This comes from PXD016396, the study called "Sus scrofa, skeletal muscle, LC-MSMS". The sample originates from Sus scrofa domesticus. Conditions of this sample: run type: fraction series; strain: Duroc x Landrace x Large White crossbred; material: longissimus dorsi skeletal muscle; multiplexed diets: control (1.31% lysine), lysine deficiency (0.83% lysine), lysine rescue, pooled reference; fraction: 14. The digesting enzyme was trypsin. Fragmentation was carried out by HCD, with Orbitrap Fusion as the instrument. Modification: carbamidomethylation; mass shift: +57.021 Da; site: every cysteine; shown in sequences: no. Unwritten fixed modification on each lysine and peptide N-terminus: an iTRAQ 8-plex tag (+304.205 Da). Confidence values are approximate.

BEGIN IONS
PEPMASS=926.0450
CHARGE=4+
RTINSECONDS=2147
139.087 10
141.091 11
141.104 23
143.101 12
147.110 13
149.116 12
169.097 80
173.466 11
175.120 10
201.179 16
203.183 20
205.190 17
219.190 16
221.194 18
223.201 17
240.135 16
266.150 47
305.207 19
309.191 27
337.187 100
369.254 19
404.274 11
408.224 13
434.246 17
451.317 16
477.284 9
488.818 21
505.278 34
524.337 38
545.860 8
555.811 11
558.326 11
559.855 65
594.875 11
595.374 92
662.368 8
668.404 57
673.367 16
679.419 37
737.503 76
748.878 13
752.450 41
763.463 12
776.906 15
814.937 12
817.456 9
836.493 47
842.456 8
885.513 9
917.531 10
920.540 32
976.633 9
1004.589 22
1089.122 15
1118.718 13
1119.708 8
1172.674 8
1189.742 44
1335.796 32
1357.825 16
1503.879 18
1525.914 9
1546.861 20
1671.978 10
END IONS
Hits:
  KPAAAAAPAPAPAPAPAPAPAPPKEEK (prob. 99%)
Modified residues: only the fixed ones
Molecular formula: C142[13C]28H278N42[15N]4O44
Monoisotopic mass: 3700.1751 Da
Precursor error: -6.5 ppm
Intensity explained: 66%
Cleavages seen: 13 of 26
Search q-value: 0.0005
Order not fixed by the main ion series: P2-A4, P8-A9, P10-A11, P12-A13, P14-A15, P16-A17, P18-A19, P20-A21, P22-E26
Fragment matches:
- 169.097: int PA
- 240.135: int PAA
- 266.150: int PAP
- 337.187: int APAP
- 369.254: b1(2+)
- 451.317: y1
- 488.818: b4(2+)
- 524.337: b5(2+)
- 559.855: b6(2+)
- 595.374: b7(2+)
- 668.404: y6(2+)
- 679.419: b9(2+)
- 737.503: b1
- 752.450: y8(2+)
- 763.463: b11(2+)
- 836.493: y10(2+)
- 885.513: y22(3+)
- 920.540: y12(2+)
- 976.633: b4
- 1004.589: y14(2+)
- 1118.718: b6
- 1172.674: y18(2+)
- 1189.742: b7
- 1335.796: y6
- 1357.825: b9
- 1503.879: y8
- 1525.914: b11
- 1671.978: y10